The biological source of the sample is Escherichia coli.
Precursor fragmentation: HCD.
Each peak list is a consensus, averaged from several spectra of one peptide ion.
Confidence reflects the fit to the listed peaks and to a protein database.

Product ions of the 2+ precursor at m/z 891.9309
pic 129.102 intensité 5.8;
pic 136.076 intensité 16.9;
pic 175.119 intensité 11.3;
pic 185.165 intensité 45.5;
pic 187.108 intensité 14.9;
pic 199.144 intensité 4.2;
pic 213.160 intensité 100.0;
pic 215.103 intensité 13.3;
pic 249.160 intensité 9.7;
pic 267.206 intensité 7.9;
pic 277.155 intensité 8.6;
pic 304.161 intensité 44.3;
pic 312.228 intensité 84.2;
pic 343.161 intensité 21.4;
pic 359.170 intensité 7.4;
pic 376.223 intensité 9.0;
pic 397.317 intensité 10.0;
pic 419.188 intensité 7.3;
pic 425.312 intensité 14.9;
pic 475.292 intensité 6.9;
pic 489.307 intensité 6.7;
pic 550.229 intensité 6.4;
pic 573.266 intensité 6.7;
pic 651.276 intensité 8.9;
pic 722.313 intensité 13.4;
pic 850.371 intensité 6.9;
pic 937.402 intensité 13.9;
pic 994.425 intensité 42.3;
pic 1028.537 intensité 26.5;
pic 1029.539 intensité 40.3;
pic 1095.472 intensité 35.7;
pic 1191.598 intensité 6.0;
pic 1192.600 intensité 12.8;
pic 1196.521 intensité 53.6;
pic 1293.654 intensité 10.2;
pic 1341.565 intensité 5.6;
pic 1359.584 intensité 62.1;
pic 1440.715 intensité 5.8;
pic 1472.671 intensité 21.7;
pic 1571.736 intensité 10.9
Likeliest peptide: DVQFTYPEQSQ(deam)QALK (long shot) or DVQFTYPEQSQQ(deam)ALK (long shot) or DVQFTYPEQ(deam)SQQALK (long shot)
Source protein: Glutathione/L-cysteine transport system ATP-binding/permease protein CydC (cydC, P23886)
Protein positions: 343-357
Protein's organism: Escherichia coli
Matched peaks (best match): 129.10: y1-H2O, 136.08: immonium Y, 187.11: a2, 215.10: b2, 343.16: b3, 573.27: b5-H2O, 1029.54: y9, 1192.60: y10, 1293.65: y11, 1440.72: y12